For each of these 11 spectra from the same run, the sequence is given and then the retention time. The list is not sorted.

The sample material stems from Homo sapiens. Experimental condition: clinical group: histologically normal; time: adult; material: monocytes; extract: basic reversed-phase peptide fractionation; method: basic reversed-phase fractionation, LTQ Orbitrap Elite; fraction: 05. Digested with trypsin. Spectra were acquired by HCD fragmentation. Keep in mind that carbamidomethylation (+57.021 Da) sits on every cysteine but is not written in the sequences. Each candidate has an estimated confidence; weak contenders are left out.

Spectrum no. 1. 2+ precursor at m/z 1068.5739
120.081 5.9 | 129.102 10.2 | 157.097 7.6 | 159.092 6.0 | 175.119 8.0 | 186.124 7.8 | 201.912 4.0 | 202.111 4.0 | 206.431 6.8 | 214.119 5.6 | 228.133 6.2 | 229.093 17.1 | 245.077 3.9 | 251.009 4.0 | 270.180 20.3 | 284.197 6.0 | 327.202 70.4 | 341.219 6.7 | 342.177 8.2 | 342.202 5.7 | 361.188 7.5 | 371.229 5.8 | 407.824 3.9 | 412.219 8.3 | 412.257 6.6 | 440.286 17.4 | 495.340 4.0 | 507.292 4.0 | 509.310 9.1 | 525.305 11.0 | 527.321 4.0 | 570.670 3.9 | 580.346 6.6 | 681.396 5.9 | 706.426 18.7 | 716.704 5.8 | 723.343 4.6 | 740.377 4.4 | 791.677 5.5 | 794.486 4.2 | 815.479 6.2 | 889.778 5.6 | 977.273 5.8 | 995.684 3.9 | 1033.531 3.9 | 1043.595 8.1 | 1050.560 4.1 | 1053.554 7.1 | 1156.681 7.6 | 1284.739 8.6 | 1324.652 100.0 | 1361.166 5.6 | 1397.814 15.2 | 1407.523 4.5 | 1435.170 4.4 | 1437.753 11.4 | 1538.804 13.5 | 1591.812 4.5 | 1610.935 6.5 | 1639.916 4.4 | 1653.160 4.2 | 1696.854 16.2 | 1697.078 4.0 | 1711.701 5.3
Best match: (carb)-LIGLSATLPNYEDVATFLR, probability 0.99
Fragment assignments: Imm-F (120.081); a1 (129.102); b1 (157.097); y1 (175.119); internal ED (245.077); b2 (270.180); internal IGL (284.197); b3 (327.202); internal IGLS (371.229); b4 (440.286); b5-H2O (509.310); b5 (527.321); b6-H2O (580.346); b7-H2O (681.396); y6 (706.426); b8-H2O (794.486); y11 (1324.652); y12 (1437.753); y14-H2O (1591.812); y15 (1696.854)
Elution time: 85.2 minutes

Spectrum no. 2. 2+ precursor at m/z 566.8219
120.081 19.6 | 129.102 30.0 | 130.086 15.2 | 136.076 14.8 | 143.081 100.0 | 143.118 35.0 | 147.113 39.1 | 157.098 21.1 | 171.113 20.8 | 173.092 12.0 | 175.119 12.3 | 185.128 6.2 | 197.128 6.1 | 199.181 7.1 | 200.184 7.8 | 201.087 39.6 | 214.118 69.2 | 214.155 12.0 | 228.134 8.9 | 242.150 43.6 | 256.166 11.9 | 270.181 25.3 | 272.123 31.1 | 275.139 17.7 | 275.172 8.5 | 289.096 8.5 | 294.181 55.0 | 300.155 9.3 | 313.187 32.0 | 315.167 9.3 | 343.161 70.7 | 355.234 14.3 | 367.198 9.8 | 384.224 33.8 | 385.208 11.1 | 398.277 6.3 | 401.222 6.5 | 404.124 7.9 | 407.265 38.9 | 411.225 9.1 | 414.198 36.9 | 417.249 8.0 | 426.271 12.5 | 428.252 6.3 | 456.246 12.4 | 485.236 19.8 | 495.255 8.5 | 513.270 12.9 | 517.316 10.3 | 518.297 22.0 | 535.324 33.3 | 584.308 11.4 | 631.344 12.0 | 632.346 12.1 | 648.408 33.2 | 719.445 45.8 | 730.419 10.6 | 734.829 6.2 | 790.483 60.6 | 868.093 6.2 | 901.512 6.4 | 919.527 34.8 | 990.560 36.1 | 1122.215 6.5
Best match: (carb)-VAEAALQIFK, probability 0.99
Fragment assignments: Imm-F (120.081); y1-H2O (129.102); y1-NH3 (130.086); b1 (143.081); y1 (147.113); internal AE-CO (173.092); internal AL (185.128); internal AE (201.087); b2 (214.118); internal LQ-CO (214.155); internal LQ (242.150); internal AAL (256.166); internal AEA (272.123); y2 (294.181); internal ALQ (313.187); a3 (315.167); b3 (343.161); internal LQI (355.234); internal AALQ (384.224); internal EAAL (385.208); y3 (407.265); b4 (414.198); internal ALQI (426.271); b5 (485.236); y4-H2O (517.316); y4-NH3 (518.297); y4 (535.324); y5 (648.408); y6 (719.445); y7 (790.483); y8-H2O (901.512); y8 (919.527); y9 (990.560)
Elution time: 76.8 minutes

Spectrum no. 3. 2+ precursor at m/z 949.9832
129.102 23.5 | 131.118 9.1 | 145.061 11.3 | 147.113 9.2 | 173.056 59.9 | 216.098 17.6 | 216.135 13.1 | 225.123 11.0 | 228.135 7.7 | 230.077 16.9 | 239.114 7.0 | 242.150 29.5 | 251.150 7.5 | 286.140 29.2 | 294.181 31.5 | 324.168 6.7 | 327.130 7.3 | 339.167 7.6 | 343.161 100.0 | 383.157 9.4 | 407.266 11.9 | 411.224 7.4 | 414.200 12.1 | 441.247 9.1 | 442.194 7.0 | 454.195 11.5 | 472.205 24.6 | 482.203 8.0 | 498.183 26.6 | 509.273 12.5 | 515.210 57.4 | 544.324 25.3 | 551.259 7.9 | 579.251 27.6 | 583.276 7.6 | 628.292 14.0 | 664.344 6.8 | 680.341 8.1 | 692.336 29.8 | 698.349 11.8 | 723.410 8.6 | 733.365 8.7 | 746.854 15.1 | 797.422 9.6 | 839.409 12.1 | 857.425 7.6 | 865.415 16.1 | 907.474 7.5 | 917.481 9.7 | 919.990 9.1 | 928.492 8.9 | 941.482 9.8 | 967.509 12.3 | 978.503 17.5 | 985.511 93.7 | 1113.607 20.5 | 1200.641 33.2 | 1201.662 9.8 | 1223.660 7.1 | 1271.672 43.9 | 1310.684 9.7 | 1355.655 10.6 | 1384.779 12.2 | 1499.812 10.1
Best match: (carb)-ELNDIASKPSQEHIFK, probability 0.99
Fragment assignments: y1-H2O (129.102); a1 (145.061); y1 (147.113); b1 (173.056); internal SQ (216.098); internal SK (216.135); internal LN (228.135); internal ND (230.077); internal HI (251.150); b2 (286.140); y2 (294.181); internal LND (343.161); b3-NH3 (383.157); y3 (407.266); internal NDIA (414.200); internal KPSQ (441.247); internal PSQE (442.194); internal SQEH (482.203); b4-NH3 (498.183); b4 (515.210); y4 (544.324); internal PSQEH (579.251); b5 (628.292); internal PSQEHI (692.336); b13^2+ (746.854); y8-H2O (967.509); y8 (985.511); y9 (1113.607); y10 (1200.641); y11 (1271.672); b12 (1355.655)
Elution time: 40.6 minutes

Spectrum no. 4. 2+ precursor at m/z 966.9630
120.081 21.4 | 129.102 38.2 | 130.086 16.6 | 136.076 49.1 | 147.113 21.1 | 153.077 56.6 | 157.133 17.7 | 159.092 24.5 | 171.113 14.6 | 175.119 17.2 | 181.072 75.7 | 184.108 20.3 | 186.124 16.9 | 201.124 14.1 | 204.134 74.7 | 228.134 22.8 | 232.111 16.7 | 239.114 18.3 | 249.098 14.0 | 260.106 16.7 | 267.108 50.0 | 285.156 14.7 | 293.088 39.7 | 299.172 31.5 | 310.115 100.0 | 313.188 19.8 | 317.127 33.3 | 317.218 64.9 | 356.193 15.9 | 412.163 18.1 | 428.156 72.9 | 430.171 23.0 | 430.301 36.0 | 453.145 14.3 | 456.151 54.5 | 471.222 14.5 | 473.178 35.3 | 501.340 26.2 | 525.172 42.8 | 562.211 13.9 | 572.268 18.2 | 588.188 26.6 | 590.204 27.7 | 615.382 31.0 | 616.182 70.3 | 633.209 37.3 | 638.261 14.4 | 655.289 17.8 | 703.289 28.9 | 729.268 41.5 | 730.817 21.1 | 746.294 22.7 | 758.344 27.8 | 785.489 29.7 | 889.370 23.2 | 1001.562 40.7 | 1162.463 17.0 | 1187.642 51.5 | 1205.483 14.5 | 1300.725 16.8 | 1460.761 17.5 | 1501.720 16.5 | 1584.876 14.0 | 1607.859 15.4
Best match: (carb)-HEYCIWTDGLNALLGK, probability 0.90
Fragment assignments: y1-H2O (129.102); y1-NH3 (130.086); Imm-Y (136.076); y1 (147.113); a1 (153.077); Imm-W (159.092); internal GL (171.113); b1 (181.072); y2-H2O (186.124); y2 (204.134); internal LN (228.134); internal GLN (285.156); internal LNA (299.172); b2 (310.115); y3 (317.218); internal GLNA (356.193); y4 (430.301); internal EYC (453.145); b3 (473.178); y5 (501.340); y6 (615.382); b4 (633.209); b5 (746.294); y8 (785.489); y10 (1001.562); y11 (1187.642); y12 (1300.725); y13 (1460.761)
Elution time: 75.4 minutes

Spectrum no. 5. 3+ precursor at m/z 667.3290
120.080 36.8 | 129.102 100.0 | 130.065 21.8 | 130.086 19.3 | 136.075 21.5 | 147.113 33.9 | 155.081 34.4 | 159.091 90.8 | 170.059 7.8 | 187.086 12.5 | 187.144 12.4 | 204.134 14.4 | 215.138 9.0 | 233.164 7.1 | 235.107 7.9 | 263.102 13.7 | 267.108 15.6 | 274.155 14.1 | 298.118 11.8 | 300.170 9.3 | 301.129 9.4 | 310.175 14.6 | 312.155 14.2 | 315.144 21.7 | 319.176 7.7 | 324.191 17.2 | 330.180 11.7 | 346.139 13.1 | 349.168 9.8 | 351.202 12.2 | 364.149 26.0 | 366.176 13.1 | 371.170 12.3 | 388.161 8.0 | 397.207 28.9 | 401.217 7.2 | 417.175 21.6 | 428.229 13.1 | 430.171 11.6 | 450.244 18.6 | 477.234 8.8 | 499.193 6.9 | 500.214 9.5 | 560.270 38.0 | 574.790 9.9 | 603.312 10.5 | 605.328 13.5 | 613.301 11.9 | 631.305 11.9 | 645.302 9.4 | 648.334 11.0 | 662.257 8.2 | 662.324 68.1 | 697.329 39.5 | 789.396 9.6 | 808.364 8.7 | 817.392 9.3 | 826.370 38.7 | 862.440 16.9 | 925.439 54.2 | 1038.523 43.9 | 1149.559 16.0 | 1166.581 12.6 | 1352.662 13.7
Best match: (carb)-KFDTLWQLVEHYSYK, probability 0.90
Fragment assignments: Imm-F (120.080); y1-H2O (129.102); y1-NH3 (130.086); Imm-Y (136.075); y1 (147.113); Imm-W (159.091); internal TL-CO (187.144); internal TL (215.138); internal FD-CO (235.107); internal FD (263.102); internal EH (267.108); internal LW (300.170); internal HY (301.129); y2 (310.175); internal WQ (315.144); b2 (319.176); internal FDT-H2O (346.139); y5^2+ (349.168); internal FDT (364.149); internal VEH (366.176); internal HYS (388.161); y3 (397.207); internal TLW (401.217); b3-NH3 (417.175); internal LWQ (428.229); internal EHY (430.171); internal FDTL (477.234); y4 (560.270); y9-H2O^2+ (574.790); b5-NH3 (631.305); b5 (648.334); y5 (697.329); y6-H2O (808.364); b6-NH3 (817.392); y6 (826.370); y7 (925.439); y8 (1038.523); y9-NH3 (1149.559); y9 (1166.581); y10 (1352.662)
Elution time: 73.2 minutes

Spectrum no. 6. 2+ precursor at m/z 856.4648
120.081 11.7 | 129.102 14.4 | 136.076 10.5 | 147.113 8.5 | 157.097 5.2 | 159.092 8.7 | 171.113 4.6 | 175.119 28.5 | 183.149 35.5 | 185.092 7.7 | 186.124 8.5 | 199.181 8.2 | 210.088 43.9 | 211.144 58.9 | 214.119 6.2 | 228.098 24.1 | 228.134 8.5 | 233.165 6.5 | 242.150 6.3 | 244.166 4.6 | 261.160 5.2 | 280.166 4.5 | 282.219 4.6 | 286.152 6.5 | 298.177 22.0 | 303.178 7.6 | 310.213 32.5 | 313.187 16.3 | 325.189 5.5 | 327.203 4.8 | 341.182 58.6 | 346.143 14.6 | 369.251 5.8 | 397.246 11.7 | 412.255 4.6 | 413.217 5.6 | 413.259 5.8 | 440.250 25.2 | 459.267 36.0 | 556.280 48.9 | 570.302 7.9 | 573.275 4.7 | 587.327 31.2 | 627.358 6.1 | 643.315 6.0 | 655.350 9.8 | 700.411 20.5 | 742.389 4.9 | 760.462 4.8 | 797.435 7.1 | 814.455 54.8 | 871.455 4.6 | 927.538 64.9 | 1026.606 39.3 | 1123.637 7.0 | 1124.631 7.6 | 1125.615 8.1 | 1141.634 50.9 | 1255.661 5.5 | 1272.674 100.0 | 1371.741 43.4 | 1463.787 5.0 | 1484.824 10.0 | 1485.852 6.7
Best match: (carb)-SPLVMDVLNIQGVQR, probability 0.99
Fragment assignments: internal GV-CO (129.102); internal GV (157.097); y1 (175.119); internal PL-CO (183.149); b2-H2O (210.088); internal PL (211.144); b2 (228.098); internal LN (228.134); internal IQ (242.150); y2-NH3 (286.152); y2 (303.178); internal PLV (310.213); a3 (313.187); internal VLN (327.203); b3 (341.182); internal VMD (346.143); a4 (412.255); internal NIQG (413.217); b4 (440.250); y4 (459.267); internal PLVMD (556.280); y5-NH3 (570.302); y5 (587.327); internal PLVMDV (655.350); y6 (700.411); y7-NH3 (797.435); y7 (814.455); y8 (927.538); y9 (1026.606); y10 (1141.634); y11 (1272.674); y12 (1371.741); y13 (1484.824)
Elution time: 75.6 minutes

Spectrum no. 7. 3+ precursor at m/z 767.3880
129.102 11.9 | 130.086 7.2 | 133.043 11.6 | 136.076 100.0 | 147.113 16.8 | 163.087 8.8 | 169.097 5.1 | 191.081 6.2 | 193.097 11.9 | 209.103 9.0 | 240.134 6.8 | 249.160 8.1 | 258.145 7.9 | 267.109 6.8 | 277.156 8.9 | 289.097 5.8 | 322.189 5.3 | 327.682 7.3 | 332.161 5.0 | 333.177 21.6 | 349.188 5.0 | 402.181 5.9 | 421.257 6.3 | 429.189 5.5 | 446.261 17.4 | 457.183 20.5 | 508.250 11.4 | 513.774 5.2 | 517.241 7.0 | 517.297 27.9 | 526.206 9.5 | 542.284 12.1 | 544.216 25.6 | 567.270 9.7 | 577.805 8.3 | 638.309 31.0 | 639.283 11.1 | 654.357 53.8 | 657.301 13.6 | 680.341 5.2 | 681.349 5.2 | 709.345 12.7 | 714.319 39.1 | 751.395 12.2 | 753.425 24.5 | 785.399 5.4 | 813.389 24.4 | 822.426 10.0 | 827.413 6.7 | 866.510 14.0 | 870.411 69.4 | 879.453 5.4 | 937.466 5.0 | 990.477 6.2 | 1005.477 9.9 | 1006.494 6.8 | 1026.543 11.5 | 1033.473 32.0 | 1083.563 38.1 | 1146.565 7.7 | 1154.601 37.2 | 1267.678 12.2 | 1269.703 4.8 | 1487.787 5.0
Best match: (carb)-FEHSLGVGYLAGCLVHALGEK, probability 0.99
Fragment assignments: y1-H2O (129.102); y1-NH3 (130.086); Imm-C(cam) (133.043); Imm-Y (136.076); y1 (147.113); a1 (163.087); b1 (191.081); internal HA (209.103); internal YL-CO (249.160); y2-H2O (258.145); internal EH (267.109); internal YL (277.156); internal AGC (289.097); internal HAL (322.189); y6^2+ (327.682); y3 (333.177); internal LAGC (402.181); internal LVHA (421.257); a3 (429.189); y4 (446.261); b3 (457.183); y9^2+ (513.774); b9^2+ (517.241); y5 (517.297); b4-H2O (526.206); y10^2+ (542.284); b4 (544.216); y11^2+ (577.805); b5-H2O (639.283); y6 (654.357); b5 (657.301); b6 (714.319); y7 (753.425); a7 (785.399); b7 (813.389); y16^2+ (822.426); y8 (866.510); b8 (870.411); a9 (1005.477); y9 (1026.543); b9 (1033.473); y10 (1083.563); b10 (1146.565); y11 (1154.601); y12 (1267.678)
Elution time: 76.5 minutes

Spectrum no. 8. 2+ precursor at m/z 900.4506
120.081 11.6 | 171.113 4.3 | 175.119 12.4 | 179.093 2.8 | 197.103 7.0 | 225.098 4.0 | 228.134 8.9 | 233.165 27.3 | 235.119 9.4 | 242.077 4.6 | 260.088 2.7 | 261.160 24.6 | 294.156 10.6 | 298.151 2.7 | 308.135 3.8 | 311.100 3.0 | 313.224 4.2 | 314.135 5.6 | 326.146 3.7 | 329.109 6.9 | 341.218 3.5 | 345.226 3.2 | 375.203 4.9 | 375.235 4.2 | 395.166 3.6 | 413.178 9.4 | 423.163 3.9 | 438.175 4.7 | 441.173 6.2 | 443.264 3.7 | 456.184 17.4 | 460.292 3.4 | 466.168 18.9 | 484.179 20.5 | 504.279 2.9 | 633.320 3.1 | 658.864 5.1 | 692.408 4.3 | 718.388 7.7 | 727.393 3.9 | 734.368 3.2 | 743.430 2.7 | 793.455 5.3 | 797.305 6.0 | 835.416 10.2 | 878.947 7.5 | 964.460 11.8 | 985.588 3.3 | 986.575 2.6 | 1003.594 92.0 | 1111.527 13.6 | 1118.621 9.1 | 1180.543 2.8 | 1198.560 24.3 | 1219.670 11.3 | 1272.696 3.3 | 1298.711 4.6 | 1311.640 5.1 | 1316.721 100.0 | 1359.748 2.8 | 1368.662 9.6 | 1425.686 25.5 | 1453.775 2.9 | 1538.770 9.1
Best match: (carb)-DTSHPTDPLTSFLGLR, probability 0.99
Fragment assignments: Imm-F (120.081); internal LG (171.113); y1 (175.119); internal SH-CO (197.103); internal SH (225.098); internal FL-CO (233.165); internal HP (235.119); b2-H2O (242.077); b2 (260.088); internal FL (261.160); internal TSH-H2O (308.135); internal PTD (314.135); internal TSH (326.146); b3-H2O (329.109); y3 (345.226); a4 (456.184); b4-H2O (466.168); b4 (484.179); y12^2+ (658.864); y6 (692.408); y13-H2O^2+ (718.388); y13^2+ (727.393); y7 (793.455); b7 (797.305); y9-H2O (985.588); y9-NH3 (986.575); y9 (1003.594); y10 (1118.621); y11 (1219.670); y12-H2O (1298.711); y12 (1316.721); y13 (1453.775)
Elution time: 68.2 minutes

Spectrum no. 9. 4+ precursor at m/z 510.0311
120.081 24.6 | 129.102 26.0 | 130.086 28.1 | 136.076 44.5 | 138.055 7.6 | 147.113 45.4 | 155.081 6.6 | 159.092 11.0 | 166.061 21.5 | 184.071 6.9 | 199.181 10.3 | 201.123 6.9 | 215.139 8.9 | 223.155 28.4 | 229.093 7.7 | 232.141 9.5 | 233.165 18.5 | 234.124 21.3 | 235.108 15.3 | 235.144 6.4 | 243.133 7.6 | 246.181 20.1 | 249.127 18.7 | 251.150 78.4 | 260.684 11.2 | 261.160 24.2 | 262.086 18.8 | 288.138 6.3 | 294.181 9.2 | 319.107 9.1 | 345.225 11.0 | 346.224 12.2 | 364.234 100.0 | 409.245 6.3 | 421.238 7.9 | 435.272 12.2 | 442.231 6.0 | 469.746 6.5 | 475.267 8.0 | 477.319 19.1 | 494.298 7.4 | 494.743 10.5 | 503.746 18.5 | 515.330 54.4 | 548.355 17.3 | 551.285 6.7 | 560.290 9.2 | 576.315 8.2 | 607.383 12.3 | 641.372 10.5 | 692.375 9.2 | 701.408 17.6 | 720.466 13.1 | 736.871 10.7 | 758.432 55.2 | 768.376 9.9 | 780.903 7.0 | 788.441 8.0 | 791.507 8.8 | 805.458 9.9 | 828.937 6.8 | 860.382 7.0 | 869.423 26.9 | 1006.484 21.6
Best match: LLHIAQELLHTEETYVK, probability 0.85; else LHLIAQELLHTEETYVK, probability 0.10
The peaks leave doubt about the order of one residue pair.
Fragment assignments, taking the likeliest candidate: y1-H2O (129.102); y1-NH3 (130.086); Imm-Y (136.076); y1 (147.113); a2 (199.181); internal EL-CO (215.139); internal LH-CO (223.155); internal EL (243.133); y2 (246.181); internal LH (251.150); b3-H2O (346.224); b3 (364.234); y3 (409.245); internal LHIA (435.272); internal IAQE (442.231); b4 (477.319); y8-H2O^2+ (494.743); y8^2+ (503.746); b5 (548.355); y9-H2O^2+ (551.285); y9^2+ (560.290); y12-NH3^2+ (736.871); y6 (768.376); y13^2+ (780.903); b7 (805.458); y7 (869.423); y8 (1006.484)
Elution time: 57.1 minutes

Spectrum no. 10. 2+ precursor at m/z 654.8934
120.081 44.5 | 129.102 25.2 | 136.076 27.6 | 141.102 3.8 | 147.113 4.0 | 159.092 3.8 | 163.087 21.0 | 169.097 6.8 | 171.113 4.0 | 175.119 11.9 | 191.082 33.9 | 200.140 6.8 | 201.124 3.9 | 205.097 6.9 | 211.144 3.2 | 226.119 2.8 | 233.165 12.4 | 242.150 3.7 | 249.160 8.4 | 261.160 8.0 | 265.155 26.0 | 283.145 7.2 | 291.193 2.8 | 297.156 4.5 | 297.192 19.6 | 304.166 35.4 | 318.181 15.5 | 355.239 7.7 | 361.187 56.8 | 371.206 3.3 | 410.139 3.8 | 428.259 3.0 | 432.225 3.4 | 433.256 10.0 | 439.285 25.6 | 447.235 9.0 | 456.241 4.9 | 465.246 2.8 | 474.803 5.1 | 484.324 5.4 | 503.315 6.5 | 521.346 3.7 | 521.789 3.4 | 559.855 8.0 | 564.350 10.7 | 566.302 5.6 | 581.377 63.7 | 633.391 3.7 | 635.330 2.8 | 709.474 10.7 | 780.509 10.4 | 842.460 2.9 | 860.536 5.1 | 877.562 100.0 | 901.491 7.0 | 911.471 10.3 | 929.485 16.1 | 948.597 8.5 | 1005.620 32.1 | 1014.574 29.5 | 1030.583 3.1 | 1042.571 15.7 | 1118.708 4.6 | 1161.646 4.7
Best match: (carb)-FLGAPAKPPLVR, probability 0.99
Fragment assignments: Imm-F (120.081); internal AP-CO (141.102); a1 (163.087); internal AP (169.097); internal LG (171.113); y1 (175.119); b1 (191.082); internal AK (200.140); internal PL (211.144); internal GAP (226.119); internal LGA (242.150); internal GAPA (297.156); internal PAK (297.192); b2 (304.166); y6^2+ (355.239); b3 (361.187); b4 (432.225); y8^2+ (439.285); y9^2+ (474.803); y4 (484.324); y10^2+ (503.315); y11^2+ (559.855); y5-NH3 (564.350); y5 (581.377); y6 (709.474); y7 (780.509); y8-NH3 (860.536); y8 (877.562); y9 (948.597); y10 (1005.620); y11 (1118.708)
Elution time: 51.8 minutes

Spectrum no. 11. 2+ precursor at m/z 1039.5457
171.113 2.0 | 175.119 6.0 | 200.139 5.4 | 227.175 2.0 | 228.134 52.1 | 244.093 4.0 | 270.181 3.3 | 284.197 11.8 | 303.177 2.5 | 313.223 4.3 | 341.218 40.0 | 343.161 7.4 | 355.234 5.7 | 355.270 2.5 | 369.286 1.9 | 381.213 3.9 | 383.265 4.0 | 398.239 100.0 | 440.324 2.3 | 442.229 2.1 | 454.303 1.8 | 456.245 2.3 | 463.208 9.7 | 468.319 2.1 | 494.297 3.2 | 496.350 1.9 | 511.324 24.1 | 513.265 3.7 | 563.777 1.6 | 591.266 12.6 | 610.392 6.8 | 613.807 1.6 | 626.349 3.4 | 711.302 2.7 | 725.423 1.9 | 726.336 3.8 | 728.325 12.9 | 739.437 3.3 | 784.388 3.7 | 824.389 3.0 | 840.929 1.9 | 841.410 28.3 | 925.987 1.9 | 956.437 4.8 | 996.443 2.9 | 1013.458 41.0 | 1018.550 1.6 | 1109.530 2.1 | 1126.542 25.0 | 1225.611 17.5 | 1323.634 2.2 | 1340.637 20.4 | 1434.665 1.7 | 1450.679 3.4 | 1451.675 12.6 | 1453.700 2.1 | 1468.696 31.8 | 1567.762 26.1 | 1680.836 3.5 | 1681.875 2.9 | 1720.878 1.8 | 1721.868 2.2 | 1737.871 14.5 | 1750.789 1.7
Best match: (carb)-ALLGLVQDVIGDLHQCQR, probability 0.99
Fragment assignments: internal LG (171.113); y1 (175.119); a2 (200.139); internal LL (227.175); b2 (228.134); internal QD (244.093); internal GLV (270.181); internal LLG (284.197); y2 (303.177); a3 (313.223); b3 (341.218); internal VQD (343.161); internal LGLV (383.265); b4 (398.239); internal VQDV (442.229); internal LVQD (456.245); y3 (463.208); b5 (511.324); y9^2+ (563.777); y4 (591.266); b6 (610.392); y5-NH3 (711.302); y12-NH3^2+ (726.336); y5 (728.325); y13^2+ (784.388); y6-NH3 (824.389); y14^2+ (840.929); y6 (841.410); y16^2+ (925.987); y7 (956.437); y8 (1013.458); y9 (1126.542); y10 (1225.611); y11 (1340.637); y12-H2O (1450.679); y12-NH3 (1451.675); y12 (1468.696); y13 (1567.762); y14 (1680.836); y15 (1737.871)
Elution time: 86.5 minutes